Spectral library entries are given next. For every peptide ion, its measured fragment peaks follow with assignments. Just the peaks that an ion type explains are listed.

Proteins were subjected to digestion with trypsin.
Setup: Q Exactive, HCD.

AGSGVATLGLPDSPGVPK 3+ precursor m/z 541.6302
796.420 ... 100 (y8)
244.166 ... 89 (y2)
398.714 ... 73 (y8²⁺)
553.261 ... 41 (int PDSPGV)
584.341 ... 35 (y6)
696.368 ... 29 (b9-H2O)
699.365 ... 26 (y7)
497.312 ... 24 (y5)
300.119 ... 22 (int PDS)
226.155 ... 21 (y2-H2O)
129.102 ... 21 (y1-H2O)
228.134 ... 18 (int GVA)
147.113 ... 15 (y1)
341.182 ... 14 (y7-H2O²⁺)
254.150 ... 13 (int PGV)
372.188 ... 12 (b5)
344.194 ... 12 (a5)
714.377 ... 11 (b9)
966.531 ... 11 (y10)
425.213 ... 11 (b6-H2O)
Confidence in the match: almost certain